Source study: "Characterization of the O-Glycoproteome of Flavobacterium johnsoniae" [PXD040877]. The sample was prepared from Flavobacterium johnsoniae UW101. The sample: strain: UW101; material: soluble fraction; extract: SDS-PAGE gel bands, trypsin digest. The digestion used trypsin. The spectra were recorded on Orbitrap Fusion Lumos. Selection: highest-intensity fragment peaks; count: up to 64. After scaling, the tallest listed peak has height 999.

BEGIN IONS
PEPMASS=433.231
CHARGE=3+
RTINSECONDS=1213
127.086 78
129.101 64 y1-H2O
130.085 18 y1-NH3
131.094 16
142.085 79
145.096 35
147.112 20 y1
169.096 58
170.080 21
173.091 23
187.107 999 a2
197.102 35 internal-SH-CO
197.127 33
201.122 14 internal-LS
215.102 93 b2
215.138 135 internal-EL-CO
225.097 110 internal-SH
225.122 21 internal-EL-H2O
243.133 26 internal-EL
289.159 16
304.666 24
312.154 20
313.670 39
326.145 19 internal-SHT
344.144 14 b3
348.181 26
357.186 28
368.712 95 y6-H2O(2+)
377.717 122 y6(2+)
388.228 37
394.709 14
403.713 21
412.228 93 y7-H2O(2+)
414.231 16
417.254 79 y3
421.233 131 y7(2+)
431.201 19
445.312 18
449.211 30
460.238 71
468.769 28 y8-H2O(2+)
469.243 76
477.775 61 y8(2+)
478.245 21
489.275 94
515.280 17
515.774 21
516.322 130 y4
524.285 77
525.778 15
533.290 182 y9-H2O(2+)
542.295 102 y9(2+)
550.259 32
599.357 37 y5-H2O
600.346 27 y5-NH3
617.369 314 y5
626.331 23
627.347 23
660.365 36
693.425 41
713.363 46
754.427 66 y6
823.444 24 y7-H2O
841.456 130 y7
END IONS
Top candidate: DVELSHTVNRK
Match confidence: 0.99
Alternative assignments: none found
PTMs: none; Share of listed intensity explained: 72%; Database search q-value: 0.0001; From protein: TonB-dependent receptor (Fjoh_3901, A5FD15); Protein's organism: Flavobacterium johnsoniae